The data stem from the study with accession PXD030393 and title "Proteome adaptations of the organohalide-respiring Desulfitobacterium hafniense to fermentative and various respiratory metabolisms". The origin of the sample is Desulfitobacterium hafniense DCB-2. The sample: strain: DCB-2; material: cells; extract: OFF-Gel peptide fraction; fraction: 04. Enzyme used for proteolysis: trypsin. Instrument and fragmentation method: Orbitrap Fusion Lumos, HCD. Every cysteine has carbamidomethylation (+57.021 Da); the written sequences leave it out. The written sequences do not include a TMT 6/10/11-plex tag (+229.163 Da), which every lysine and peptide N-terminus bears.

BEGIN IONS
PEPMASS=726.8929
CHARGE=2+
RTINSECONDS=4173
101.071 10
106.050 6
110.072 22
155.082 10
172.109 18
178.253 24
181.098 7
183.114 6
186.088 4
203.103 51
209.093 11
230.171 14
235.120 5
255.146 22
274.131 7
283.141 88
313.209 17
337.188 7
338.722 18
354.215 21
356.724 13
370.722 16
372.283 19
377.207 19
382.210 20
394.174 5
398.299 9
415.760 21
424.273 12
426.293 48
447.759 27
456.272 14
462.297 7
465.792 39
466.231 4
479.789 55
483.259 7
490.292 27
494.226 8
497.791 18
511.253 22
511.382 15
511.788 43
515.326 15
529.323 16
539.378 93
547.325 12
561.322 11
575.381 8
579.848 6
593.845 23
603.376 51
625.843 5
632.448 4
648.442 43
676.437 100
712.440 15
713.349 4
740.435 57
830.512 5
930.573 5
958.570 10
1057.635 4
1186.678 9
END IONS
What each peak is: 101.071: imm. Q, 106.050: y1, 110.072: imm. H, 203.103: y2, 230.171: tag ion, 283.141: int(PGQ), 377.207: b1, 382.210: int(PGQV), 426.293: b2-CH4SO, 447.759: b6^2, 462.297: a2, 490.292: b2, 511.253: int(PGQVE), 511.788: b7^2, 539.378: b3-CH4SO, 561.322: b8^2, 575.381: a3, 603.376: b3, 625.843: b9^2, 676.437: b4-CH4SO, 712.440: a4, 713.349: y7, 740.435: b4, 830.512: b6-CH4SO, 958.570: b7-CH4SO, 1057.635: b8-CH4SO, 1186.678: b9-CH4SO
Top hit: M(+15.99)IIHPGQVEPS (confidence 99%)
Modifications: oxidation on M1; Molecular formula: C61[13C]4H106N15[15N]O19S; Mass error: +4.6 ppm; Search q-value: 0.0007; Protein: Citryl-CoA lyase (Dhaf_3086, B8G048); Protein positions: 220-230; Protein's organism: Desulfitobacterium hafniense